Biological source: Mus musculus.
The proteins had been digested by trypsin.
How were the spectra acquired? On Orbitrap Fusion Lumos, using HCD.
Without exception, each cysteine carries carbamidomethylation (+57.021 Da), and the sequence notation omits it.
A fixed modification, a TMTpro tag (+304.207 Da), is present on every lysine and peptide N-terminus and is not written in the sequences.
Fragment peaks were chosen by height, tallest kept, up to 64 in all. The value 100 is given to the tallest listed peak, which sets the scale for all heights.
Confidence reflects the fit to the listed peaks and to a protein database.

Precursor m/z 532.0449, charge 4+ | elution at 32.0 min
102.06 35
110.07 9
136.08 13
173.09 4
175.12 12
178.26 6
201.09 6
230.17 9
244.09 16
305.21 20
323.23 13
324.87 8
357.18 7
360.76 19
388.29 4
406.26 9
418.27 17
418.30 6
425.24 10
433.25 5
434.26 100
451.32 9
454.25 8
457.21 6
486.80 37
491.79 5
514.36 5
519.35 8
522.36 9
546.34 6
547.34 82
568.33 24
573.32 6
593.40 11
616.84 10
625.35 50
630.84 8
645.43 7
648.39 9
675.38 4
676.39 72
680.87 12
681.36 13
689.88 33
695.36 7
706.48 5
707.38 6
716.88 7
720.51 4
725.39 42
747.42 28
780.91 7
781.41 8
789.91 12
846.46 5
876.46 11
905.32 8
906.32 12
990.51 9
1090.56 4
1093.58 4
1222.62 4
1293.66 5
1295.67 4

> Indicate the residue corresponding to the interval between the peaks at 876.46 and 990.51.
The peaks are 114.05 apart, matching asparagine (N) with residue mass 114.04.

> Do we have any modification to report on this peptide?
No reportable modification.

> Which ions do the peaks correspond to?
Imm-E at 102.06 | Imm-H at 110.07 | Imm-Y at 136.08 | int EA-CO at 173.09 | y(1) at 175.12 | int EA at 201.09 | int EN at 244.09 | tag ion at 305.21 | y(5)+++ at 324.87 | y(3)++ at 360.76 | a(1) at 406.26 | y(4)++ at 418.27 | b(1) at 434.26 | y(5)++ at 486.80 | a(2) at 519.35 | b(2) at 547.34 | y(6)++ at 568.33 | y(7)-NH3++ at 616.84 | y(7)++ at 625.35 | a(3) at 648.39 | b(3) at 676.39 | y(8)-H2O++ at 680.87 | y(8)-NH3++ at 681.36 | y(8)++ at 689.88 | y(9)-NH3++ at 716.88 | y(3) at 720.51 | y(9)++ at 725.39 | b(4) at 747.42 | y(10)-H2O++ at 780.91 | y(10)-NH3++ at 781.41 | y(10)++ at 789.91 | y(11)++ at 846.46 | b(5) at 876.46 | b(6) at 990.51

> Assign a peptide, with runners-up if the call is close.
{"ELEAENYHDIKR": "99%"}

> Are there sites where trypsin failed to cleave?
The enzyme failed to cut after K11, giving a count of 1.

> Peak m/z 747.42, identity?
At m/z 747.42 the ion is b(4), which denotes the first 4 residues (ELEA), charge 1+.

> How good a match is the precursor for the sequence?
By calculation the m/z is 532.0438, which means an error of +2.1 ppm.

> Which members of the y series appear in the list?
y1, y3, y4, y5, y6, y7, y8, y9, y10 and y11.